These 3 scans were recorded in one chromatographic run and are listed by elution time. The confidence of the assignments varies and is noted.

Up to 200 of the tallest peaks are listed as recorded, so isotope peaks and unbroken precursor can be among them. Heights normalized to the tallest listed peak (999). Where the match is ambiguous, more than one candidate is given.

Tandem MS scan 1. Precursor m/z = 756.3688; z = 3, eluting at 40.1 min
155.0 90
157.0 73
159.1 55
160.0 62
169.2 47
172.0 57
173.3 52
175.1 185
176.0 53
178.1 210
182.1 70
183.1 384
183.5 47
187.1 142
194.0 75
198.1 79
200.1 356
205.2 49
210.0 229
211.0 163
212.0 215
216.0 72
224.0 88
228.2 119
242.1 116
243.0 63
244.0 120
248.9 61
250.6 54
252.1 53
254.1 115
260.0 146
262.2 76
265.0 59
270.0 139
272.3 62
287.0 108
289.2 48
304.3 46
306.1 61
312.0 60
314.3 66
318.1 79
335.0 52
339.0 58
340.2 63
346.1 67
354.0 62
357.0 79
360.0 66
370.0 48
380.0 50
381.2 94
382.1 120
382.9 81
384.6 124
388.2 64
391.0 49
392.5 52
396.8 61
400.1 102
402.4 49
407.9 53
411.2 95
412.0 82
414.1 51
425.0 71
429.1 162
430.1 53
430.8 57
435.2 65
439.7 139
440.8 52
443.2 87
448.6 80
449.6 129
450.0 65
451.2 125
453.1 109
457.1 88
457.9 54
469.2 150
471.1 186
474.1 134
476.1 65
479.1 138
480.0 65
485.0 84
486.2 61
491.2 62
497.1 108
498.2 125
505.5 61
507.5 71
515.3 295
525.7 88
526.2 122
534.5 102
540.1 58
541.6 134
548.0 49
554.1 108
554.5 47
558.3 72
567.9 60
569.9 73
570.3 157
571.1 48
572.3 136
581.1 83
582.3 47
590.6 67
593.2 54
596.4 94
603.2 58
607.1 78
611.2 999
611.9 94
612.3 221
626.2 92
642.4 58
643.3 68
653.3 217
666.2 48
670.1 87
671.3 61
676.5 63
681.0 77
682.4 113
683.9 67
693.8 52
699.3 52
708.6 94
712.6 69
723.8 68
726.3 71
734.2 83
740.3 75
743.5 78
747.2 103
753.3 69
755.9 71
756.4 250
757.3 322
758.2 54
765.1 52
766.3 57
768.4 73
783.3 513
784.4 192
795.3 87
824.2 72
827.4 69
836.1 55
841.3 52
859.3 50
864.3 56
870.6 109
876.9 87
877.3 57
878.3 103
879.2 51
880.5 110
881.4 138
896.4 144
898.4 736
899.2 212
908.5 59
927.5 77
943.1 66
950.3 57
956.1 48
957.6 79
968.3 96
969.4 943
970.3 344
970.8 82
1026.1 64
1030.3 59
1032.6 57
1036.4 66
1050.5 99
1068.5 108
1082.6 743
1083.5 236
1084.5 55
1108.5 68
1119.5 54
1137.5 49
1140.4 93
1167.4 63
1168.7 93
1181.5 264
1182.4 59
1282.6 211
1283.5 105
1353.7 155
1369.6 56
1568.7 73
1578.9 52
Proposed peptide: QVEGTPSSQATVLAN(+0.98)GDHGIER
Conf.: firm, 98%
Elemental formula: C93H151N29O37
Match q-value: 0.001
What each peak is:
175.1  y1
474.1  y4
611.2  y5
726.3  y6
783.3  y7
898.4  y8
969.4  y9
1082.6  y10
1181.5  y11
1282.6  y12
1353.7  y13
1568.7  y15
876.9  y17^2
927.5  y18^2
228.2  b2
414.1  b4
515.3  b5
699.3  b7
1369.6  b14
157.0  y1-H2O
400.1  y3-NH3
881.4  y8-NH3
498.2  b5-NH3
768.4  b8-H2O
896.4  b9-H2O
1068.5  b11-H2O
200.1  a2
784.4  y7 M+1
899.2  y8 M+1
970.3  y9 M+1
1083.5  y10 M+1
1182.4  y11 M+1
1283.5  y12 M+1

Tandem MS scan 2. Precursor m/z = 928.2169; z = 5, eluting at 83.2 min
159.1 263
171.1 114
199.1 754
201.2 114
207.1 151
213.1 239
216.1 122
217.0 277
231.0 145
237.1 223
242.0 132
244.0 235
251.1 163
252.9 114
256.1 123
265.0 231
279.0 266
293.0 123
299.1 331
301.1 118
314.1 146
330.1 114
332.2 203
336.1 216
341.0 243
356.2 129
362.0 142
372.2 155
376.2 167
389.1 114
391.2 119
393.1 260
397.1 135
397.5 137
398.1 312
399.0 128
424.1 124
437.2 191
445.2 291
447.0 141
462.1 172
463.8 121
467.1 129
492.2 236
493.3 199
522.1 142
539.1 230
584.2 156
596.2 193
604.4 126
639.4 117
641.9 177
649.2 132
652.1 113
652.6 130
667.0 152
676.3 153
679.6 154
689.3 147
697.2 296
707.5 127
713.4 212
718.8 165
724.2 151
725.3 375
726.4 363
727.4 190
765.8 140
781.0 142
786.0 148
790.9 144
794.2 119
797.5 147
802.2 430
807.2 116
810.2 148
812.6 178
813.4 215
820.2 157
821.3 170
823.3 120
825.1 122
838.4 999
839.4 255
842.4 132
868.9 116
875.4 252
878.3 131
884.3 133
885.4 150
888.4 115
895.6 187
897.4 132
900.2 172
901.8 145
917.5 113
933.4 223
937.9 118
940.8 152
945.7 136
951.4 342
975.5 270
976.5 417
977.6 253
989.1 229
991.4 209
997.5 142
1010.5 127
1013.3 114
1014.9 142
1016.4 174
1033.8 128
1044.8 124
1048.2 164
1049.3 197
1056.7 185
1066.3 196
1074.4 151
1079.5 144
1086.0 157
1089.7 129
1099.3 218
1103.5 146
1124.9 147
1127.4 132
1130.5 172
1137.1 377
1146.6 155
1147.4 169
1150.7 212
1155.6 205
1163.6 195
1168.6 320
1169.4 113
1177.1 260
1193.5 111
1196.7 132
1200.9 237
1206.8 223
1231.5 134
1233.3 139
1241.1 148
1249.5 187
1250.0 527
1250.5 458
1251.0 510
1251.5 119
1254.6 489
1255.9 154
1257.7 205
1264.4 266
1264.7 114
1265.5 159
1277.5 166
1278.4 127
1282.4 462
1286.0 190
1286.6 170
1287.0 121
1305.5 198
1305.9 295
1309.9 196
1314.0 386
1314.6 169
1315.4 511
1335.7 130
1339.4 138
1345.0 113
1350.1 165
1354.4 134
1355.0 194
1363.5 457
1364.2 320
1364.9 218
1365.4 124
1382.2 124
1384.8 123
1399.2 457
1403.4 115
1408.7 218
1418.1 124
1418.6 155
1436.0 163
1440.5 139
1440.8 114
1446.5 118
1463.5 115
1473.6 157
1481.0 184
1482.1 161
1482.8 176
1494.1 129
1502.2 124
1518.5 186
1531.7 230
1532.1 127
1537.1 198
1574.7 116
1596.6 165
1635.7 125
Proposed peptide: GNDDHWIIDTDYETYAVQYSCRLLNLDGTCADSYSFVFAR
Conf.: firm, 99%
Elemental formula: C205H294N52O68S2
What each peak is:
492.2  y4
639.4  y5
726.4  y6
976.5  y8
1315.4  y23^2
539.1  b5
725.3  b6
838.4  b7
951.4  b8
1282.4  b11
1574.7  b13
1250.5  b33^3
376.2  y3-NH3
522.1  b5-NH3
821.3  b7-NH3
933.4  b8-H2O
159.1  Imm-W
727.4  y6 M+1
839.4  b7 M+1
977.6  y8 M+1

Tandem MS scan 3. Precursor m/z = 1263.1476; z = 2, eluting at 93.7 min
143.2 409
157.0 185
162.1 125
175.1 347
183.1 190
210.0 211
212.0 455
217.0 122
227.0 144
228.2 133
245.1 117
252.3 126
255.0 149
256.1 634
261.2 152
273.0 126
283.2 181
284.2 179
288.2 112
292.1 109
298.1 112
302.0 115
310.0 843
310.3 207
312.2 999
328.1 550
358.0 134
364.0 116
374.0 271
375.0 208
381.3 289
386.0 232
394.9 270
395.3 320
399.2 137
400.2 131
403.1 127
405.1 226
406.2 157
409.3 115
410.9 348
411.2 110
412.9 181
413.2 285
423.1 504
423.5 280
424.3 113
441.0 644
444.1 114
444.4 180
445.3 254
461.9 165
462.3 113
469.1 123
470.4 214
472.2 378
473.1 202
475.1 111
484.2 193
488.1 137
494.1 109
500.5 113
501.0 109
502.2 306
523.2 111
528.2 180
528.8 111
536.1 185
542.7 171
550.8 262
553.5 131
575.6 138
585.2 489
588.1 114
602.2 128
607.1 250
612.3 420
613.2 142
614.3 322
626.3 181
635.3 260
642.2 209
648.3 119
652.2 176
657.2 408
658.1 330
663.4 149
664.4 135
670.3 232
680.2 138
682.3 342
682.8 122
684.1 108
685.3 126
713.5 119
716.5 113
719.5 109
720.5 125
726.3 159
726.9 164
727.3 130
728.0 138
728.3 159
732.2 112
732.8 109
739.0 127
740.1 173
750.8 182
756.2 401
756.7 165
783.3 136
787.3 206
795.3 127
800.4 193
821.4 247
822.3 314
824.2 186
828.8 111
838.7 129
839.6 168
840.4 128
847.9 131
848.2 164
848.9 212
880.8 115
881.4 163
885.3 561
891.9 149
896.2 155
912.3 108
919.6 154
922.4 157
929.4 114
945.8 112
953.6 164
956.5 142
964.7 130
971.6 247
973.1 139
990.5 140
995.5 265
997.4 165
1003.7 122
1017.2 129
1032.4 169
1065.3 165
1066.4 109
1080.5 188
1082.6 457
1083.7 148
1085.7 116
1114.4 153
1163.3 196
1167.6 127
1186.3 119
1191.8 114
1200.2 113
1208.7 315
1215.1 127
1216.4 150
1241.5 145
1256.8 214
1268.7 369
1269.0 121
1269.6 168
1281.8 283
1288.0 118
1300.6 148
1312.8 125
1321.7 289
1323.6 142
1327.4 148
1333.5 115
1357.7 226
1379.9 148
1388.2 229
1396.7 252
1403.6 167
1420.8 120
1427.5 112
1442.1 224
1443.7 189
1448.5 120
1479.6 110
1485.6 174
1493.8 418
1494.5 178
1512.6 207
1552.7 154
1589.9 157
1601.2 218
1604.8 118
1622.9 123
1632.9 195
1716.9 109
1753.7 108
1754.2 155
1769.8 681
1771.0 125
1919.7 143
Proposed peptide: (+57.02)-ILDEEVFEGDIQQLLLVSDHR
Conf.: fair, 70%
What each peak is:
175.1  y1
312.2  y2
613.2  y5
726.3  y6
1080.5  y9
1208.7  y10
1321.7  y11
1493.8  y13
1622.9  y14
1769.8  y15
284.2  b2
399.2  b3
528.2  b4
657.2  b5
756.2  b6
1032.4  b8
1604.8  y14-H2O
381.3  b3-H2O
143.2  a1
256.1  a2
728.3  a6
885.3  y15^2 or b7-H2O
1771.0  y15 M+1

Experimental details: Peptides were produced with trypsin as the protease. Which fragmentation method? HCD. Low-resolution MS/MS; allow 0.5 m/z on fragment masses.